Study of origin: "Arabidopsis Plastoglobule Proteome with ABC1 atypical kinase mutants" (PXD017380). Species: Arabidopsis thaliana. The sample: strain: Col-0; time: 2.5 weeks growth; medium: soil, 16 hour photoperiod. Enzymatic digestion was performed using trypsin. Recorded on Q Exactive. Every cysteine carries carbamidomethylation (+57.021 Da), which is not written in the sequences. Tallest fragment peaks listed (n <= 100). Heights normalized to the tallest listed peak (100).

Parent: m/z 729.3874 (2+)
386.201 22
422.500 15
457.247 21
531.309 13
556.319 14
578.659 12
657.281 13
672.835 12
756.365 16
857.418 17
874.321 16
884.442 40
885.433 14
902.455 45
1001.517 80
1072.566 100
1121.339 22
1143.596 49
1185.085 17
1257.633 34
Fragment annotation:
mz,ion
531.31,y5+
902.46,y8+ +QQD
1001.52,y9+ +V
1072.57,y10+ +A
1143.60,y11+ +A
1257.63,y12+ +N
386.20,b4+
457.25,b5+ +A
556.32,b6+ +V
884.44,y8-H2O+
885.43,y8-NH3+
Candidate sequences:
  VTNAAVQQDVDAVK (high)
Modifications: none
Chemical formula: C61H104N18O23
Theoretical neutral mass: 1456.7522 Da
Mass error: +5.5 ppm
Bond coverage: 6 of 13
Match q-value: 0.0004
Order taken from the database: V1-T2, Q7-D9, V10-K14